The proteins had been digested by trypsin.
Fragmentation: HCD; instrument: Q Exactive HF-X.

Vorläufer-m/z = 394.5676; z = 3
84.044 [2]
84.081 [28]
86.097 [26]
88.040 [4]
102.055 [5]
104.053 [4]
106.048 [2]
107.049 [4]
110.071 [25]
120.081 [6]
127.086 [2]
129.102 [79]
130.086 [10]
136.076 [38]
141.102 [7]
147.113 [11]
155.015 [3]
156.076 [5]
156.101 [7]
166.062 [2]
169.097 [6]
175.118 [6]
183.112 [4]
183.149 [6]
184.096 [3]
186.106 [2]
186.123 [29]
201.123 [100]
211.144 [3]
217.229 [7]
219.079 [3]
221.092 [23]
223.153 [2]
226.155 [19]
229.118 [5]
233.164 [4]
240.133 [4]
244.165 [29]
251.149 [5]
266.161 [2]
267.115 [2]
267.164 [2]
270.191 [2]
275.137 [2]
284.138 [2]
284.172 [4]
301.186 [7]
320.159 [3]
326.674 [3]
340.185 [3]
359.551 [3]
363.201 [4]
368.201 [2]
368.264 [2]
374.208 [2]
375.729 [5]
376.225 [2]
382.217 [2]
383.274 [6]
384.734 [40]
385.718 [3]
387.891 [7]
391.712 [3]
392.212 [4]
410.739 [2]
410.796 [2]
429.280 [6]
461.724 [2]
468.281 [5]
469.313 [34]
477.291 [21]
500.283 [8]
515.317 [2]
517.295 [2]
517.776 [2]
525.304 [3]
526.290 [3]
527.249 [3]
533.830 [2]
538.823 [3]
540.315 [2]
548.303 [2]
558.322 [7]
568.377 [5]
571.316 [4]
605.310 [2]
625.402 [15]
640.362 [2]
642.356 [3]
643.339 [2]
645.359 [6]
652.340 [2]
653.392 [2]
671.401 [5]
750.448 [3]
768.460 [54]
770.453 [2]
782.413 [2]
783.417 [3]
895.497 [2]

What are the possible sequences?
1. DIGKPIEKGPK 0.99

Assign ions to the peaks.
m/z 84.044: imm E-H2O
m/z 84.081: imm K-NH3
m/z 86.097: imm L/I
m/z 88.040: a1
m/z 102.055: imm E
m/z 129.102: y1-H2O
m/z 130.086: y1-NH3
m/z 147.113: y1
m/z 183.149: PI-CO internal
m/z 186.123: GK internal
m/z 201.123: a2
m/z 211.144: PI internal
m/z 226.155: y2-H2O
m/z 229.118: b2
m/z 244.165: y2
m/z 301.186: y3
m/z 340.185: PIE internal
m/z 368.201: b7-H2O^2
m/z 375.729: y7-H2O^2
m/z 376.225: y7-NH3^2
m/z 384.734: y7^2
m/z 429.280: y4
m/z 468.281: y9-H2O^2
m/z 477.291: y9^2
m/z 525.304: PIEKG internal
m/z 533.830: y10^2
m/z 540.315: y5-H2O
m/z 558.322: y5
m/z 653.392: y6-H2O
m/z 671.401: y6
m/z 750.448: y7-H2O
m/z 768.460: y7
Further peaks fit a co-eluting peptide: YGVPKPK (2+, m/z 394.74): b2 221.092, b3 320.159, y4 469.313, y5 568.377, y6 625.402, b6 642.356